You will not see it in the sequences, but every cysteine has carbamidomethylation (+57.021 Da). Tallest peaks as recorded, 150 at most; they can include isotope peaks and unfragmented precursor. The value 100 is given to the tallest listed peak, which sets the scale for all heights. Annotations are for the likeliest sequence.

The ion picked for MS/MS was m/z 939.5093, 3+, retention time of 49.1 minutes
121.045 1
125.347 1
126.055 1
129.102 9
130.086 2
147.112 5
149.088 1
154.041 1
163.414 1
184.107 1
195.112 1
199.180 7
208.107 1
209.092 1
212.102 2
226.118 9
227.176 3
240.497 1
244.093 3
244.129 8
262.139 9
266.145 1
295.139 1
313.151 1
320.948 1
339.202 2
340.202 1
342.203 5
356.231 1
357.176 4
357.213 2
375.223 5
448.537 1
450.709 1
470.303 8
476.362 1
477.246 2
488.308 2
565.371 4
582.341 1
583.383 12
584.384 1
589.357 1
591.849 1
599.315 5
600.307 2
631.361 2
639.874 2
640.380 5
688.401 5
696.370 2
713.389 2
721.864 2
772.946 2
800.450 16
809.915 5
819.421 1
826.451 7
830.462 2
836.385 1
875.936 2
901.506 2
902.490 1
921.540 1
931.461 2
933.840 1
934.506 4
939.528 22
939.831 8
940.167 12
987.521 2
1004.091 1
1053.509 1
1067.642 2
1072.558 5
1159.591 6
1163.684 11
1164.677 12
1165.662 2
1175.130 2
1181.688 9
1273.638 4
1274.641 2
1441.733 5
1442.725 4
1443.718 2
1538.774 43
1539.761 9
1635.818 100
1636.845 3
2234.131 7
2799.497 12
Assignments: 129.102: y1-18; 130.086: y1-17; 147.112: y1; 184.107: int. NP-28; 195.112: int. PP; 199.180: a2; 212.102: int. NP; 227.176: b2; 244.093: int. NE; 244.129: y2-18; 262.139: y2; 295.139: int. NTP-18; 313.151: int. NTP; 342.203: b3; 356.231: int. KIN; 357.176: int. INE; 357.213: y3-18; 375.223: y3; 470.303: b4; 477.246: int. PPPAN; 488.308: y4; 565.371: b5-18; 582.341: b10-18(2+); 583.383: b5; 584.384: b5 M+1; 589.357: y5; 631.361: b11-17(2+); 639.874: b11(2+); 688.401: b12(2+); 800.450: y7; 809.915: y16-17(2+); 826.451: b7; 901.506: y8; 921.540: b8-18; 933.840: precursor-17(3+); 987.521: y19-17(2+); 1067.642: b9; 1072.558: y10; 1159.591: y11; 1163.684: b10-18; 1164.677: b10-17; 1181.688: b10; 1273.638: y12; 1274.641: y12 M+1; 1441.733: y14; 1442.725: y14 M+1; 1443.718: y14 M+2; 1538.774: y15; 1635.818: y16; 2234.131: y21
Best hit: LLDKINEIKNPPPANSGNTPNTLLDK [very high, 99%]
Modifications: none | Elemental formula: C123H206N34O41 | Mass error: -0.7 ppm | Bond coverage: 19 of 25 | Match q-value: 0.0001 | Organism: Plasmodium falciparum | Neutral mass: 2815.506 Da | Order not shown by the fragments: N6-E7, I8-K9, P13-A14, G17-N18, P20-N21

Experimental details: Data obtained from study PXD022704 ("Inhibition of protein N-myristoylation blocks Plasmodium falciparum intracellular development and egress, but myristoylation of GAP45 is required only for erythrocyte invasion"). The analysed material came from Plasmodium falciparum 3D7. Saponin-lysed parasites; YnMyr-labelled proteins clicked to AzTB biotin, neutravidin-enriched, reduced, alkylated, on-bead trypsin digested, StageTip desalted; nanoLC C18 50 cm, Q Exactive DDA HCD, label-free quantification. Recorded for this sample: strain: 3D7; material: schizont-stage parasites (saponin-lysed infected erythrocytes); treatment: vehicle (DMSO); time: 11 hours labelling, 34 to 45 hours post-invasion; medium: RPMI 1640 with Albumax II; extract: YnMyr-labelled proteins, neutravidin enriched. The digest was prepared with trypsin. The mass spectrometer was Q Exactive.